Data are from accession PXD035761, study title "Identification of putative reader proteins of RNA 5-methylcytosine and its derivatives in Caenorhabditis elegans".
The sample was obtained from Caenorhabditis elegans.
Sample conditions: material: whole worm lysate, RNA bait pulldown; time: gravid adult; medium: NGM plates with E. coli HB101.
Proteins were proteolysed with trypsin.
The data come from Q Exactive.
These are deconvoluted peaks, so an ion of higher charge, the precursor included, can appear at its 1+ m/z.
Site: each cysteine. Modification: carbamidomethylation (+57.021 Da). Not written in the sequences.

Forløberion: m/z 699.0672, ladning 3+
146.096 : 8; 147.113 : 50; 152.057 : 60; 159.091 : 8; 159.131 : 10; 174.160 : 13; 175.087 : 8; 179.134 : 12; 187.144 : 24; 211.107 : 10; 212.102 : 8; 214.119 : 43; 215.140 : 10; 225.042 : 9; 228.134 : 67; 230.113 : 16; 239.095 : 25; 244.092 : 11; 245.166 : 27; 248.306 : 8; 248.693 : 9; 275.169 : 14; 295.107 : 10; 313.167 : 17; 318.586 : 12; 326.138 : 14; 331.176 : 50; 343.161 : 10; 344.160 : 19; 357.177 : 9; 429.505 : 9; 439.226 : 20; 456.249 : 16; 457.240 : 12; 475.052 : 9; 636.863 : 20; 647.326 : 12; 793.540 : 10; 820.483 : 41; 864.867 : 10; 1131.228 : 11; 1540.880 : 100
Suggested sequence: VNELVGLVGDSNRLVGVVQK [90%]
Modified residues: none
Cleavages seen: 6 of 19
From protein: Mediator of RNA polymerase II transcription subunit 21 (mdt-21, Q6BER6)
Residues: 95-114
Organism: Caenorhabditis elegans
Precursor neutral mass: 2094.180 Da
Residues the ladder does not order: V1-N2, G6-V18
Peaks accounted for:
1540.880 → y15
147.113 → y1
214.119 → b2
820.483 → y16++
456.249 → b4
326.138 → b3-NH3
275.169 → y2
343.161 → b3
357.177 → internal NEL